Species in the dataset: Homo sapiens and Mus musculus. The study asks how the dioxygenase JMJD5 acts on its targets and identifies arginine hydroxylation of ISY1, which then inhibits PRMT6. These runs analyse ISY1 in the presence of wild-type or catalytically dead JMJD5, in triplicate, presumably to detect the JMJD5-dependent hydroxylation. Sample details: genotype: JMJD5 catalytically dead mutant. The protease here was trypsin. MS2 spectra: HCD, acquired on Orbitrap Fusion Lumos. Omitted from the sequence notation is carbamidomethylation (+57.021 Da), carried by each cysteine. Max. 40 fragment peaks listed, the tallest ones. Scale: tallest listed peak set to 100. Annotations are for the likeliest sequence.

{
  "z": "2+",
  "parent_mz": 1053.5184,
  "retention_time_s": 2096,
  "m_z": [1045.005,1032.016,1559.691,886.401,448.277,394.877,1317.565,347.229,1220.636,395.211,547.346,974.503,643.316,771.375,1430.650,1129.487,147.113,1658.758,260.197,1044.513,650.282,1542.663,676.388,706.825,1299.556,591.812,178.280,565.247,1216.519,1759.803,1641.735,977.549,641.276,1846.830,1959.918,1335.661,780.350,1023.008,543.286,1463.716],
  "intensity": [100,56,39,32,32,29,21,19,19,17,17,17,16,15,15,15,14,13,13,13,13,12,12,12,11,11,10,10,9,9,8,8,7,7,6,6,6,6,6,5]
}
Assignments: y1 +K 147.113, y2 +L 260.197, y3 +S 347.229, y4 +T 448.277, y5 +V 547.346, y6 +E 676.388, y9 +STL 977.549, y11 +NE 1220.636, y12 +D 1335.661, y13 +Q 1463.716, y17^2+ 974.503, b5 643.316, b6 +Q 771.375, b7 +D 886.401, b9 +NE 1129.487, b9^2+ 565.247, b10 +S 1216.519, b11 +T 1317.565, b12 +L 1430.650, b13 +E 1559.691, b13^2+ 780.350, b14 +V 1658.758, b15 +T 1759.803, b16 +S 1846.830, b17 +L 1959.918, b11-H2O 1299.556, b11-H2O^2+ 650.282, b12-H2O^2+ 706.825, b13-NH3 1542.663, b14-NH3 1641.735, parent-H2O^2+ 1044.513, parent-NH3^2+ 1045.005
Peptide: [+43.0058]-DRTNIQDNESTLEVTSLK (55%); or another sequence or form (45%)